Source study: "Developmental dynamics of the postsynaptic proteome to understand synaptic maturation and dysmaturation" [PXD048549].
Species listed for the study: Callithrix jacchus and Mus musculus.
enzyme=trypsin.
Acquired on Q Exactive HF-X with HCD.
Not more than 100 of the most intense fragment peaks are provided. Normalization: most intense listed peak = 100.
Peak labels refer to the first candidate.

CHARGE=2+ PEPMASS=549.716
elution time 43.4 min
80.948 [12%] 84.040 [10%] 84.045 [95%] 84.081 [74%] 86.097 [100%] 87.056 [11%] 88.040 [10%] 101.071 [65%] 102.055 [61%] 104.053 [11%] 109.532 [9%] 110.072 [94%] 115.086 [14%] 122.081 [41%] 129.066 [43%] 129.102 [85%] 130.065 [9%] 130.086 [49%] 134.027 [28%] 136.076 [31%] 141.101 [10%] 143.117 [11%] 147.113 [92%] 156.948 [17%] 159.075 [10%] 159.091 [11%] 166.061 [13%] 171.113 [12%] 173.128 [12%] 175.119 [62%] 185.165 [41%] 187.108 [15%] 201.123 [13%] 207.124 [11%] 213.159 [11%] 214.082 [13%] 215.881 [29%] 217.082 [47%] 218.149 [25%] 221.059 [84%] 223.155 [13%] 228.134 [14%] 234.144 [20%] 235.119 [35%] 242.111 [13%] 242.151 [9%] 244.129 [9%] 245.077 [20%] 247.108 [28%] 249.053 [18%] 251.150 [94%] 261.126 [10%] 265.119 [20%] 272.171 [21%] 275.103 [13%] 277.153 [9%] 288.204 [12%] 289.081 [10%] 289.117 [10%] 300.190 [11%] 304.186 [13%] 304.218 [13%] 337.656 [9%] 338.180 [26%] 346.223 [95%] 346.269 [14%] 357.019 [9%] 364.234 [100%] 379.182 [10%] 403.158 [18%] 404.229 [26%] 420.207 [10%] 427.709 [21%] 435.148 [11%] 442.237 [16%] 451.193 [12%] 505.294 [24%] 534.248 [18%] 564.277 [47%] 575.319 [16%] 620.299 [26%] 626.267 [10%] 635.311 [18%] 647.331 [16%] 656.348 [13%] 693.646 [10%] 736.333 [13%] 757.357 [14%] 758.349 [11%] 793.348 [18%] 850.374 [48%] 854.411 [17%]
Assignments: 175.119 [y1], 288.204 [y2], 575.319 [y5], 736.333 [y6], 793.348 [y7], 850.374 [y8], 249.053 [b2], 221.059 [a2], 84.045 [imm. E-H2O], 86.097 [imm. L/I], 102.055 [imm. E]
Peptide: SC[Carboxymethyl]GGC[Carboxymethyl]GTEIR
Confidence: 0.90
PTMs: carboxymethylation on C2 and carboxymethylation on C5
Backbone bonds with an ion: 6 of 9
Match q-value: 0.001
Source protein: Actin binding LIM protein family member 2 (ABLIM2, A0A8I3WLM1)
Order not shown by the fragments: S1-C2, G6-E8